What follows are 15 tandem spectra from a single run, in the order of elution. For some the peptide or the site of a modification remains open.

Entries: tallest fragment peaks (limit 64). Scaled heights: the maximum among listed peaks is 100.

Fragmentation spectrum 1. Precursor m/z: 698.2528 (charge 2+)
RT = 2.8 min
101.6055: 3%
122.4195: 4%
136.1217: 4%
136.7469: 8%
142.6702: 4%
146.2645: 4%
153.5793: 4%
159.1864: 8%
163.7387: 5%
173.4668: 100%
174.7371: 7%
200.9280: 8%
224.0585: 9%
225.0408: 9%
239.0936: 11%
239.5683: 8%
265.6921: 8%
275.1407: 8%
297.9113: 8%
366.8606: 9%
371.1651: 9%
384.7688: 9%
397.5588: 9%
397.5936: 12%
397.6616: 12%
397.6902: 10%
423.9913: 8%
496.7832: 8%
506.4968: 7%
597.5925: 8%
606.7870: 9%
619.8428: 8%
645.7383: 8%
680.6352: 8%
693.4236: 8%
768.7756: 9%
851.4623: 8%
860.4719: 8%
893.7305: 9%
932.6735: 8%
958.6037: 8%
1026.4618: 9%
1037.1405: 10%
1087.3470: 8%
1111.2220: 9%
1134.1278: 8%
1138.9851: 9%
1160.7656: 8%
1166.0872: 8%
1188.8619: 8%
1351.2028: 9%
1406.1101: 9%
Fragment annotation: -
Leading candidate: no reliable match

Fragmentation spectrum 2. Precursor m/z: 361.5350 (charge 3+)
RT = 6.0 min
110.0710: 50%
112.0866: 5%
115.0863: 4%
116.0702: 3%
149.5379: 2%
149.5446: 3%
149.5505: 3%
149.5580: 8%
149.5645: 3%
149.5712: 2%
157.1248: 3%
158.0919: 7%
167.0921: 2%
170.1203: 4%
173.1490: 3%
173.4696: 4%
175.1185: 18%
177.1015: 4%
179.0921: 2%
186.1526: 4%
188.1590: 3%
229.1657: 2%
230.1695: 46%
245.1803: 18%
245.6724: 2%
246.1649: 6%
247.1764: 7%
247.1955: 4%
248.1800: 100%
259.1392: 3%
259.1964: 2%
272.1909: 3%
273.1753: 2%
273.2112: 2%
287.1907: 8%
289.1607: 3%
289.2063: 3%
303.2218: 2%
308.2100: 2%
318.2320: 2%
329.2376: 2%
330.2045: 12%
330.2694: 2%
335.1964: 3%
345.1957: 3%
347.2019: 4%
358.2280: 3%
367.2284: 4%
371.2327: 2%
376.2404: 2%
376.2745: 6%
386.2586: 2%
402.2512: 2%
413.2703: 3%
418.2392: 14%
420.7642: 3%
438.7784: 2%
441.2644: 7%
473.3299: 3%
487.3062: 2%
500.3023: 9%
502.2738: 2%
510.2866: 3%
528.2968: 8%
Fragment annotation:
- 175.1185: y1
- 347.2019: y3
- 418.2392: y4
- 287.1907: b1
- 441.2644: b3
- 528.2968: b4
- 158.0919: y1-NH3
- 259.1392: y2-NH3
- 510.2866: b4-H2O
- 259.1964: a1
- 413.2703: a3
- 500.3023: a4
- 110.0710: Imm-H
- 112.0866: Imm-R-NH3
- 230.1695: intact tag
Leading candidate: (+229.16)-GPGSHAATR
Probability: 85%
Mods: a TMT 6/10/11-plex tag on the N-terminus
Molecular formula: C42[13C]4H76N15[15N]O14
Monoisotopic mass: 1081.5831 Da
Error: +0.0 ppm
Matched intensity: 41%
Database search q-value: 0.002

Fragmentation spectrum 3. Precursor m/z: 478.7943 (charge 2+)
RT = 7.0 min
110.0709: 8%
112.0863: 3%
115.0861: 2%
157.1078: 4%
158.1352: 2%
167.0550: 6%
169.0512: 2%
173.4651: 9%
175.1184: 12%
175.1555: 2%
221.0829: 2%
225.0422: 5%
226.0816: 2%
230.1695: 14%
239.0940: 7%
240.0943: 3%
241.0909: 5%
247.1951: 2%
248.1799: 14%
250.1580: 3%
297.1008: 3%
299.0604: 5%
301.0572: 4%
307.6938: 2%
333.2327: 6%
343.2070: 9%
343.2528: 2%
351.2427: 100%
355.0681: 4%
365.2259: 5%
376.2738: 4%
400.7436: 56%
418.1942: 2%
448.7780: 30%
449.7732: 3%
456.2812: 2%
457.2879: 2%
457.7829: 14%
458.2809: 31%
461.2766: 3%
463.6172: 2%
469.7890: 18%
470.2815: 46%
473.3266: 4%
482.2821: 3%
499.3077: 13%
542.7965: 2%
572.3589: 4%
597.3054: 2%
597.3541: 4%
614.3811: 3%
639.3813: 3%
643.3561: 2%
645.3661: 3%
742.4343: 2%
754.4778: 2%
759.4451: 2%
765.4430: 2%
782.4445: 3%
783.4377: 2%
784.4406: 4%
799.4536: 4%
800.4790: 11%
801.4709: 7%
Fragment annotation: -
Leading candidate: no confident match

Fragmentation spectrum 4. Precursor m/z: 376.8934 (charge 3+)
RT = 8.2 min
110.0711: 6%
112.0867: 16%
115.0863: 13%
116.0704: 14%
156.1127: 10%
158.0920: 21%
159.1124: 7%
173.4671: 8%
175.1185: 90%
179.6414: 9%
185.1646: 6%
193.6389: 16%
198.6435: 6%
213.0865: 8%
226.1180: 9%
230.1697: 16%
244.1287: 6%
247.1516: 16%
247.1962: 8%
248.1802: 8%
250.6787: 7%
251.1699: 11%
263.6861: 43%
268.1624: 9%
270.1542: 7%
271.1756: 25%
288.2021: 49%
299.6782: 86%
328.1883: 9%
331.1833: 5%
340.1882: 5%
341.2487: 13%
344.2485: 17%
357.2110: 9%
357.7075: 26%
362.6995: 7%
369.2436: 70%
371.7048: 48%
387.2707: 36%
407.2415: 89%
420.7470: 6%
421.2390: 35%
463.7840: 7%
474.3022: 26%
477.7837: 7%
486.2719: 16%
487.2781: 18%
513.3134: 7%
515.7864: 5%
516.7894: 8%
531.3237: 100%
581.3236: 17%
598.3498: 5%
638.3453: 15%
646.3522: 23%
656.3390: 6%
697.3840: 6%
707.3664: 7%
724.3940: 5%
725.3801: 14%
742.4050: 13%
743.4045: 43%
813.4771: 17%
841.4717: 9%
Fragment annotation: -
Leading candidate: no peptide assigned

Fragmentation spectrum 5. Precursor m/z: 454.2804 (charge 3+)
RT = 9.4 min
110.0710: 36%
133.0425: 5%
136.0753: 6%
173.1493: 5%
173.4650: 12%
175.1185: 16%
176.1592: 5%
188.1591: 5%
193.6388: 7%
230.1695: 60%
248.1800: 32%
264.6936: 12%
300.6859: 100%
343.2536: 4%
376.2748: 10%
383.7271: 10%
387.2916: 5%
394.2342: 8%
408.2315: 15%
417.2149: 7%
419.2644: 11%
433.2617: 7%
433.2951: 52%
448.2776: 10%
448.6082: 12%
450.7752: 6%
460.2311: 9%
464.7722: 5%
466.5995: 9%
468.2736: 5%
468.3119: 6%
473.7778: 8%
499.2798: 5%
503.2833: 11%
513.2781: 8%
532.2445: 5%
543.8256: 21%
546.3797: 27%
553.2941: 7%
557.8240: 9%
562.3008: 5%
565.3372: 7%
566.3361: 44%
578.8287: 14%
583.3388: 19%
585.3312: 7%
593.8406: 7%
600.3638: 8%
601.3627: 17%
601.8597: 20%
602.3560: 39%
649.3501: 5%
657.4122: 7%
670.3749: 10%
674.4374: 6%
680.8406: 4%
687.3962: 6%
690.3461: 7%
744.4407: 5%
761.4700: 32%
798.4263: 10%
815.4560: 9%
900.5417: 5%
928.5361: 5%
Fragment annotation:
- 376.2748: y1
- 433.2951: y2
- 546.3797: y3
- 674.4374: y4
- 687.3962: b4
- 815.4560: b5
- 928.5361: b6
- 657.4122: y4-NH3
- 798.4263: b5-NH3
- 900.5417: a6
- 448.2776: prec-H2O³⁺
- 448.6082: prec-NH3³⁺
- 230.1695: intact tag
Leading candidate: (+229.16)-GWTLQLGK(+229.16)
Probability: 40%

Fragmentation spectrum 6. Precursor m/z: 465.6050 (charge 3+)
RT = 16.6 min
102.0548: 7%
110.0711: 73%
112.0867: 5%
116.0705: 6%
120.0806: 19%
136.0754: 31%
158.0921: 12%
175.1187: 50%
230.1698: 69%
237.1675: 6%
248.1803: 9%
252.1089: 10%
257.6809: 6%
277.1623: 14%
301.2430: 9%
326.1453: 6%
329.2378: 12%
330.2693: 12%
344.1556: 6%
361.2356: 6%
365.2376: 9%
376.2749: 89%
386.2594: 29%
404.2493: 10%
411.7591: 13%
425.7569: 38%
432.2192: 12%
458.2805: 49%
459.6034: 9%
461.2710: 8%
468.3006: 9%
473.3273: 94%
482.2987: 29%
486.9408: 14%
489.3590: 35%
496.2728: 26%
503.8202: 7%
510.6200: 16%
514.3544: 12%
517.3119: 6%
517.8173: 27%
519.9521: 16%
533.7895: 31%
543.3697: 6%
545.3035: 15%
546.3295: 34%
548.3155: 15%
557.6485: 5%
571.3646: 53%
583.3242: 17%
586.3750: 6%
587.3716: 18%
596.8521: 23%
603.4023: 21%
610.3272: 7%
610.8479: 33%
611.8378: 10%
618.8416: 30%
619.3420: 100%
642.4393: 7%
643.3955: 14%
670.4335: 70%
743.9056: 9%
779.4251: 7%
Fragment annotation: -
Leading candidate: not identified

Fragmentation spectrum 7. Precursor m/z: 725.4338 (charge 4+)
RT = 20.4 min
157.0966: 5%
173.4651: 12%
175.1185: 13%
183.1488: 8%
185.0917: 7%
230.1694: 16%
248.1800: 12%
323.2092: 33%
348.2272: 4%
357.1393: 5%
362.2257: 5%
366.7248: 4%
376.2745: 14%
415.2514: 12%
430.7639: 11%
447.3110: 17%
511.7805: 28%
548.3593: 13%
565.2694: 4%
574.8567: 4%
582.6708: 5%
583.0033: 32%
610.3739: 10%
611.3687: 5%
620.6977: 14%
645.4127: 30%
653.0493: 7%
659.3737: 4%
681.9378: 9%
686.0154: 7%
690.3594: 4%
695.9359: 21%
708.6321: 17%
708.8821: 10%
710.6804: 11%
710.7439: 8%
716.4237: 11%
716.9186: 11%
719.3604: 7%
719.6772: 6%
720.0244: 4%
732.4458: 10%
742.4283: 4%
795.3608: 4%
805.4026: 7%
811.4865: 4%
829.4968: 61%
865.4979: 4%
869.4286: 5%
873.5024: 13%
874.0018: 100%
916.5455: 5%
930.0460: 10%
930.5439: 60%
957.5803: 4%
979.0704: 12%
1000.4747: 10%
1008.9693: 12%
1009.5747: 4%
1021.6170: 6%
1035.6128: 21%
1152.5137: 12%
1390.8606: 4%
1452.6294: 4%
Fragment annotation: -
Leading candidate: not identified

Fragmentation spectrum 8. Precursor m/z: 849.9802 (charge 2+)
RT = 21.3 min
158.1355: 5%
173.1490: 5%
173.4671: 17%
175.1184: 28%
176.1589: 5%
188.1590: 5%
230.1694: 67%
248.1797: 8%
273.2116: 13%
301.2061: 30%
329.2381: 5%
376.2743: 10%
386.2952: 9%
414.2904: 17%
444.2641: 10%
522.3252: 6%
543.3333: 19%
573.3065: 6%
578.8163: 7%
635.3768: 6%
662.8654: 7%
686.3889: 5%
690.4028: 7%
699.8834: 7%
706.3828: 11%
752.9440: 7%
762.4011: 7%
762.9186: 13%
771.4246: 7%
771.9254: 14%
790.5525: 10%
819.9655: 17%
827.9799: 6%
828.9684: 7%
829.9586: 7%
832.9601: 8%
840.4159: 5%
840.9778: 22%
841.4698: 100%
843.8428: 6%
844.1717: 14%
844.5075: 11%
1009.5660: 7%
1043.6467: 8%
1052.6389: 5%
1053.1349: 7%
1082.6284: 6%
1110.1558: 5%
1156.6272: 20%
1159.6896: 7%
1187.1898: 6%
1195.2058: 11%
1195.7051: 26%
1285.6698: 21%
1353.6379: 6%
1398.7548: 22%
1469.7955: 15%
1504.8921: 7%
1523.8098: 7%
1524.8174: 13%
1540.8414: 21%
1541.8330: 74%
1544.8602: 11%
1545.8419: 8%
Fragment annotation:
- 175.1184: y1
- 1156.6272: y11
- 578.8163: y11²⁺
- 1285.6698: y12
- 1398.7548: y13
- 699.8834: y13²⁺
- 301.2061: b1
- 414.2904: b2
- 543.3333: b3
- 273.2116: a1
- 386.2952: a2
- 840.9778: prec-H2O²⁺
- 841.4698: prec-NH3²⁺
- 230.1694: intact tag
Leading candidate: (+229.16)-AIEPVQTLGVEGTR
Probability: 40%

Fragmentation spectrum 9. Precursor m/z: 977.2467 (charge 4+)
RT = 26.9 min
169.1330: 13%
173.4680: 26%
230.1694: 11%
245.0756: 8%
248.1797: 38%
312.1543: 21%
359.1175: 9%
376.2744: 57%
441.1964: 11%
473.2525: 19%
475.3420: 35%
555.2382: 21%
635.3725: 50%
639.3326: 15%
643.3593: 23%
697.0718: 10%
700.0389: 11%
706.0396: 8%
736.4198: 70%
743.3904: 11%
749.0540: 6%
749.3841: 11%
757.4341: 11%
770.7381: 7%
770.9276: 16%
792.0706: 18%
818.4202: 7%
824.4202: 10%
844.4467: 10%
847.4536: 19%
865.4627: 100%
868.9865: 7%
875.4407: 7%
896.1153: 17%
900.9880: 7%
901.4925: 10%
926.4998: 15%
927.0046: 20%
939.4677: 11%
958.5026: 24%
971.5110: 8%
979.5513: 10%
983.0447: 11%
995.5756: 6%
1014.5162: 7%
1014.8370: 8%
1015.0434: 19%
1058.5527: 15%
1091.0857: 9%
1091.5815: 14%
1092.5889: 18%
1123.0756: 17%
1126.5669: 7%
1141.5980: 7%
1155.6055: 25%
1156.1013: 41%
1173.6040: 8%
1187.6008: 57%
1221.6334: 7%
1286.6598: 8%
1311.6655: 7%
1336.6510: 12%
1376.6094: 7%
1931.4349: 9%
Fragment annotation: -
Leading candidate: unknown

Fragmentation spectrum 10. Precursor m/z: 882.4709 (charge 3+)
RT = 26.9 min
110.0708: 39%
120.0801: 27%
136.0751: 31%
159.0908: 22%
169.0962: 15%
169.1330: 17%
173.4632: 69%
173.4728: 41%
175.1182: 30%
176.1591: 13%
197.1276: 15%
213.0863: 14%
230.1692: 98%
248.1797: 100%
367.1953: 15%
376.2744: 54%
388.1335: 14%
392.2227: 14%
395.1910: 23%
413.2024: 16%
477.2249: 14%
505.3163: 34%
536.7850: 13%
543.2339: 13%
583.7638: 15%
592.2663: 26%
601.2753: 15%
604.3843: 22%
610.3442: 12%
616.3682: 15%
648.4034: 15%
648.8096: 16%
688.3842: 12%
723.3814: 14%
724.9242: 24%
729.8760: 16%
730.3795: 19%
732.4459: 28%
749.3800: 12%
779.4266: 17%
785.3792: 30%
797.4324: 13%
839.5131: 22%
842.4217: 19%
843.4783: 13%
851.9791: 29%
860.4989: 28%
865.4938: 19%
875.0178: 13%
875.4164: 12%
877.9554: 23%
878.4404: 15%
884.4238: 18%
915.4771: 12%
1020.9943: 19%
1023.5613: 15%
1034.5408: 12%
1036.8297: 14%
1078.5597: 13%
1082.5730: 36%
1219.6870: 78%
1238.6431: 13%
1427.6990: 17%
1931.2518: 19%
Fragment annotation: -
Leading candidate: unidentified

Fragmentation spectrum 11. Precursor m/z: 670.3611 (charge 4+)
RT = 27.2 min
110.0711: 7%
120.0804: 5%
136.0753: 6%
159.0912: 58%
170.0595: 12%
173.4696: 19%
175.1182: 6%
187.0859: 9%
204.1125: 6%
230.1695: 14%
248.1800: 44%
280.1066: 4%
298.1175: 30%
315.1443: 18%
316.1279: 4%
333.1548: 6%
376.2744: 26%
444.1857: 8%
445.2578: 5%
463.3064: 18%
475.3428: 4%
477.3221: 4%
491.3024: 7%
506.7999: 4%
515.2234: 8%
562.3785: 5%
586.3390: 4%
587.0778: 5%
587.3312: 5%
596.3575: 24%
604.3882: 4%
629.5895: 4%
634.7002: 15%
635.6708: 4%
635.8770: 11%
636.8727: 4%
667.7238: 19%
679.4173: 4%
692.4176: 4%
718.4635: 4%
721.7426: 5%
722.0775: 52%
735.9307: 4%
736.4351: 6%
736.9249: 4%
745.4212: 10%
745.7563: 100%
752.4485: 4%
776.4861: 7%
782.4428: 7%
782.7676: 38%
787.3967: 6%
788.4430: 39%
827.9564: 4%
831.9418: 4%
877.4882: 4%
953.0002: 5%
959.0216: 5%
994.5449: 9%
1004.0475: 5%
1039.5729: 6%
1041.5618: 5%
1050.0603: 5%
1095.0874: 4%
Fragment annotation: -
Leading candidate: none found

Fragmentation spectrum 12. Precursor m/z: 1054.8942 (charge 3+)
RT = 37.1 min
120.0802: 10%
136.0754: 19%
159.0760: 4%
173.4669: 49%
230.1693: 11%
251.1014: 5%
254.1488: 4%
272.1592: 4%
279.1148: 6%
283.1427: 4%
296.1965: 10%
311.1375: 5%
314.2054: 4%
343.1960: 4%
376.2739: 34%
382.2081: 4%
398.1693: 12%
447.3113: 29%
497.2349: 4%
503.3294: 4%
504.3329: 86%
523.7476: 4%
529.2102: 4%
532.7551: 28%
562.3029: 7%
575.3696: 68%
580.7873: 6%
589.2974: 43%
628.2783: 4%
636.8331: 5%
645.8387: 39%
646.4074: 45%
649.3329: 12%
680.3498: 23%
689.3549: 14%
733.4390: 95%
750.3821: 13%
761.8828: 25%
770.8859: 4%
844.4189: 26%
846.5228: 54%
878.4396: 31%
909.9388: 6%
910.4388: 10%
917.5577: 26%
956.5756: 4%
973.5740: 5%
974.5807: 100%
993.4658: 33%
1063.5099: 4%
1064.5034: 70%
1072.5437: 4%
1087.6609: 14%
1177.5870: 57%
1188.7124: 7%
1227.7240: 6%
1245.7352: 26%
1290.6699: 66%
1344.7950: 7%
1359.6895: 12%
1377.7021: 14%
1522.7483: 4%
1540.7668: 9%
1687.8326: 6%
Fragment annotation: -
Leading candidate: not identified

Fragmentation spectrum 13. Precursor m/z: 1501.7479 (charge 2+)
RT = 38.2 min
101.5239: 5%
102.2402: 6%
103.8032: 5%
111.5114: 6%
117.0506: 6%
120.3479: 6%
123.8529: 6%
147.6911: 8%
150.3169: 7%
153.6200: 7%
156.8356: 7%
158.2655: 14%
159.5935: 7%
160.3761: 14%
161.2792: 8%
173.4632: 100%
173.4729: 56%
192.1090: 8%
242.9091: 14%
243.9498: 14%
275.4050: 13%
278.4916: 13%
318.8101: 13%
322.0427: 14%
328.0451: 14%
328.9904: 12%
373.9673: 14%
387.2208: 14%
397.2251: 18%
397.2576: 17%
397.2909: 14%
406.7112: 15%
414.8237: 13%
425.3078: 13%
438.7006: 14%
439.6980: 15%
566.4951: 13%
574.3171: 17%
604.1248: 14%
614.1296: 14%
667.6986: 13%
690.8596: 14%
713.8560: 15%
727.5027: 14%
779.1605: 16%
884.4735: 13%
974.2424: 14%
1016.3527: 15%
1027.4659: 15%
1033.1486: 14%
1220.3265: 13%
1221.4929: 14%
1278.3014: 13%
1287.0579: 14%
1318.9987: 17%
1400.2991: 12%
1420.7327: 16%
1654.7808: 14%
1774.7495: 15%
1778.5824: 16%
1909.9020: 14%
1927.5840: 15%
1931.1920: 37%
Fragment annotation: -
Leading candidate: no reliable match

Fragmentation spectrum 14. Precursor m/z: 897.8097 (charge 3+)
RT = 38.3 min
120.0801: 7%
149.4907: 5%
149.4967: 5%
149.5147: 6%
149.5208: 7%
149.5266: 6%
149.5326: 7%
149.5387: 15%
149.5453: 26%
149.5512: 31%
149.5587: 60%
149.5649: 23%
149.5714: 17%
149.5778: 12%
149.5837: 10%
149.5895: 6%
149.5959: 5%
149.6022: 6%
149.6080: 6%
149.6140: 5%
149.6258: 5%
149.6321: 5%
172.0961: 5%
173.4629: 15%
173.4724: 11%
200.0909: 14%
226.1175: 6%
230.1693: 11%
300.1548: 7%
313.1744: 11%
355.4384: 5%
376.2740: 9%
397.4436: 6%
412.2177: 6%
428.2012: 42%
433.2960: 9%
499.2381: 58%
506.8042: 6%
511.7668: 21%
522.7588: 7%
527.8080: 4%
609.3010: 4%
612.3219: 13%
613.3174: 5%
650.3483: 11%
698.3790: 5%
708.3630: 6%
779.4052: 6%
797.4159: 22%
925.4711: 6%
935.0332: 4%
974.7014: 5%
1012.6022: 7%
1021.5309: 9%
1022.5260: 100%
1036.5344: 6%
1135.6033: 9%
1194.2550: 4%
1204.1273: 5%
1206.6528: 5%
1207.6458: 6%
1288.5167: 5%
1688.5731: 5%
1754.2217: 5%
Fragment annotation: -
Leading candidate: not identified

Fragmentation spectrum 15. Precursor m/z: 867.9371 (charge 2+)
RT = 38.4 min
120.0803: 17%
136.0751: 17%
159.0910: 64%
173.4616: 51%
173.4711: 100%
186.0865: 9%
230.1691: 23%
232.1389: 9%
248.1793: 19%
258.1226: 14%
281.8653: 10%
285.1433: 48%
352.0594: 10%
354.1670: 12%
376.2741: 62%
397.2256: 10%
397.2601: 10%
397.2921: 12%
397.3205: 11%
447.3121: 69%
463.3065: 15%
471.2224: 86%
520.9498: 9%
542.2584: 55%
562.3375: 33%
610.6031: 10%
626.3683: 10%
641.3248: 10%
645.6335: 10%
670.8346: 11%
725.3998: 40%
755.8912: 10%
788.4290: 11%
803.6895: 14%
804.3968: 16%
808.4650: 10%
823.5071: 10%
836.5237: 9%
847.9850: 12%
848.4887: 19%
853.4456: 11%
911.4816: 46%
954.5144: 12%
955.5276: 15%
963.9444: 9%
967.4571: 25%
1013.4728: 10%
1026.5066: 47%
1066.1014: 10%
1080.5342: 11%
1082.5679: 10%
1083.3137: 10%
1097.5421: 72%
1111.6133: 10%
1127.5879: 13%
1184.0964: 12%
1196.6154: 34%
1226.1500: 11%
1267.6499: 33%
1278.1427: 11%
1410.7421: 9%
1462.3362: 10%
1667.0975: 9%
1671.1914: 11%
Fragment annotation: -
Leading candidate: no peptide assigned

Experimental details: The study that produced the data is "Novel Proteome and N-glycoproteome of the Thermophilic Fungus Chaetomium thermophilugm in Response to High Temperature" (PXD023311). Organism: Thermochaetoides thermophila. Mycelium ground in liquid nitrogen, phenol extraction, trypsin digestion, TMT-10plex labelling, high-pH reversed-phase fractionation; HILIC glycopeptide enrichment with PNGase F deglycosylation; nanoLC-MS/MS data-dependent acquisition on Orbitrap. Sample conditions: strain: CGMCC 3.17990; material: mycelium; medium: CCM medium; time: 3 days growth; temperature: 30, 50 and 55 °C mixed in one TMT set; fraction: 11. The protease here was trypsin. Mass spectrometer: Q Exactive Plus. Fragmentation method: HCD.